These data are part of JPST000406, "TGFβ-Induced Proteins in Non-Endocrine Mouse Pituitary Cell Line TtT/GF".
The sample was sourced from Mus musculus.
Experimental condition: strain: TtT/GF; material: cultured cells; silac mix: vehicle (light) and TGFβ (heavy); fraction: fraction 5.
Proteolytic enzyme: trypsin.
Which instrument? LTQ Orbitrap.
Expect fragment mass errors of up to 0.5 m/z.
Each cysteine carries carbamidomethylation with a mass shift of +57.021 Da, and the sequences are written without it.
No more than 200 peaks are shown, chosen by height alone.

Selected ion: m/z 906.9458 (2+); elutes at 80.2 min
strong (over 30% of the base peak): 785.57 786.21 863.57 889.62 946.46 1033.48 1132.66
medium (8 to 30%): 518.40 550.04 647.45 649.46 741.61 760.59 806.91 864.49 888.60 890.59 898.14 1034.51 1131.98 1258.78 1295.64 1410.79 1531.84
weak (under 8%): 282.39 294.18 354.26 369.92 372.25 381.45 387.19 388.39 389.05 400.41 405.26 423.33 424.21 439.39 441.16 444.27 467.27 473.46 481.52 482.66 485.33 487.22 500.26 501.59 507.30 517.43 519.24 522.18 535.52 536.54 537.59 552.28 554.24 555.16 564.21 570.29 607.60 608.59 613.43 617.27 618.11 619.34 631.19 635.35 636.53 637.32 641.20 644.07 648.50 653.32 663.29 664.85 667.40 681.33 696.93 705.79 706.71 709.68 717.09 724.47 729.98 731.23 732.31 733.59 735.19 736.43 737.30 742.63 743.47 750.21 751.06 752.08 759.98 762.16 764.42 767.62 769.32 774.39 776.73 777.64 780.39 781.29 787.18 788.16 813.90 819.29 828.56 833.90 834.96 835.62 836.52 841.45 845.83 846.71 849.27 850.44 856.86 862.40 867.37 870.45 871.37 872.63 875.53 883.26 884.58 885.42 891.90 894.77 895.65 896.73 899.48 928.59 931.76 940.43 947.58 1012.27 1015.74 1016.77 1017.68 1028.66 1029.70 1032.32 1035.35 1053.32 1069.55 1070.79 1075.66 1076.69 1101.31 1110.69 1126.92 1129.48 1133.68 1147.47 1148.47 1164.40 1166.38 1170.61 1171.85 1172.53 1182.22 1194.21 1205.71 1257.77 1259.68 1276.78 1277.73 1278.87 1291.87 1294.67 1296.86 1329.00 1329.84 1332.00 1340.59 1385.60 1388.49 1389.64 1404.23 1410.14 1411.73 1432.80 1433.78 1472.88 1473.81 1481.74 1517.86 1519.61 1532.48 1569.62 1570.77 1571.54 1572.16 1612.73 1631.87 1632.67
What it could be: {"ISMADYVSGELEHVTR[+6.0201]": 0.99}
Elemental formula: C71[13C]6H123N21O27S; Calculated mass: 1811.8819 Da; Error: -2.7 ppm; Matched intensity: 37%; Bonds covered: 11 of 15; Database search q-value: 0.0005
Ion assignments:
- y3+, 381.45
- y4+ or b5+, 518.40
- y5+, 647.45
- a6+, 653.32
- b6-H2O+, 663.29
- b6+, 681.33
- y13++, 741.61
- y6+, 760.59
- b7+, 780.39
- b7+ iso1, 781.29
- y14++, 806.91
- y7-NH3+, 872.63
- y7+, 889.62
- y7+ iso1, 890.59
- precursor-H2O++, 898.14
- y8-H2O+, 928.59
- y8+, 946.46
- y8+ iso1, 947.58
- y9+, 1033.48
- y9+ iso1, 1034.51
- y10+, 1132.66
- y10+ iso1, 1133.68
- b12+ or y11+, 1295.64
- y12+, 1410.79
- y12+ iso1, 1411.73
- b13+, 1432.80
- b13+ iso1, 1433.78
- y13+, 1481.74
- b14+, 1531.84